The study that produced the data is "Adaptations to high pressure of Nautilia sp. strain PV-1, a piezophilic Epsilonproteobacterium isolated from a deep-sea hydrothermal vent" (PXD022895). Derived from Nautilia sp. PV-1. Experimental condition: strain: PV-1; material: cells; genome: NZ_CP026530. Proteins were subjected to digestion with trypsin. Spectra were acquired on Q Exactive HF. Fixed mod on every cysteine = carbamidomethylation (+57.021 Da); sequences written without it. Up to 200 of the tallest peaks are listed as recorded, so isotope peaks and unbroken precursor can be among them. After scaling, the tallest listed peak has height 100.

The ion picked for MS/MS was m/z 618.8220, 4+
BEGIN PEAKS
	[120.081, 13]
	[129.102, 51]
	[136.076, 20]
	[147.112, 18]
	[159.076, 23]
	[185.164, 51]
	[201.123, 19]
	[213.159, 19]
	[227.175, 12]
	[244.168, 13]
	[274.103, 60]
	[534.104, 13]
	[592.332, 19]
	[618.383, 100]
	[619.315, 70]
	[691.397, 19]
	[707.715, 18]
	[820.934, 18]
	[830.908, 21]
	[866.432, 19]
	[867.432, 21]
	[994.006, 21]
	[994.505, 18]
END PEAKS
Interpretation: TGDLVGVVATEKDHDLMVLTSSGK (very likely)
Mods: none
Molecular formula: C105H178N28O38S
Monoisotopic mass: 2471.2578 Da
Matched intensity: 52%
Bonds covered: 8 of 23
Source protein: DNA gyrase subunit A (gyrA, B9L8W8)
Location: 742-765
Measured neutral mass: 2471.259 Da
Assignments: 129.102: y1-18; 147.112: y1; 159.076: b2; 185.164: int LV-28; 213.159: int LV; 274.103: b3; 592.332: y6; 691.397: y7; 830.908: y15(2+); 866.432: y16(2+); 994.006: y19(2+); 994.505: y19(2+)+i